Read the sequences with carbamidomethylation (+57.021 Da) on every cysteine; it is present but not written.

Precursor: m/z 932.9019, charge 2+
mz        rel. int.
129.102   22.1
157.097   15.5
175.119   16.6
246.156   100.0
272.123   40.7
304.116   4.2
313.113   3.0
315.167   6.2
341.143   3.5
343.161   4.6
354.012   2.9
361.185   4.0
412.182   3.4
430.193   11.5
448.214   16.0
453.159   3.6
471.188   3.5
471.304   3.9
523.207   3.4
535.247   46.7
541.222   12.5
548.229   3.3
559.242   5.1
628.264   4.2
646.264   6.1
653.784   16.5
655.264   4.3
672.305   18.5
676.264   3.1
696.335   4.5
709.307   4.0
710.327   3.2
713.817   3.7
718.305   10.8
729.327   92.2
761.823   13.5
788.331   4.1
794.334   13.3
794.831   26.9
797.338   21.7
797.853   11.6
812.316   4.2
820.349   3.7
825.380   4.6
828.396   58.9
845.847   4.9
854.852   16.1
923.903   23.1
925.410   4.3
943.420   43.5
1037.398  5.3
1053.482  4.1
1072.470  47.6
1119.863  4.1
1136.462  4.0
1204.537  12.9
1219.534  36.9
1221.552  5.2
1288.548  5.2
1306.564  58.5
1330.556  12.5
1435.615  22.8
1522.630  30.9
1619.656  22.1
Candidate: GVDASESFEDVGHSSDAR, 99%
Formula: C75H113N23O33; Precursor mass error: +1.1 ppm; Share of listed intensity explained: 87%; Protein: Cytochrome b5 type B (CYB5B, O43169); Location: 71-88; Taxon: Homo sapiens
Assignments: 246.156 y2, 729.327 y7, 828.396 y8, 1306.564 y12, 1072.470 y10, 535.247 y5, 943.420 y9, 272.123 b3, 1219.534 y11, 1522.630 y14, 923.903 prec-H2O++, 1435.615 y13, 129.102 a2, 1619.656 b16, 797.338 y15++, 672.305 y6, 175.119 y1, 653.784 y12++, 854.852 y16++, 448.214 y4, 157.097 b2, 761.823 y14++, 541.222 b6-H2O, 1330.556 b13, 430.193 b5, 718.305 y13++, 315.167 a4, 646.264 b7, 1037.398 b10, 1288.548 y12-H2O, 559.242 b6, 845.847 b17++, 343.161 b4, 925.410 y9-H2O, 304.116 int SES, 628.264 b7-H2O, 788.331 y15-H2O++, 709.307 b14++, 1136.462 b11, 361.185 y3, 412.182 b5-H2O

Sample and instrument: Source species: Homo sapiens. Experimental condition: material: peripheral blood mononuclear cell nuclear extract; treatment: none (nuclear proteome); extract: nuclear extract, FASP digest; method: label-free, SAX fractionation; fraction: SAX pH 4. Tandem mass spectra were obtained by HCD.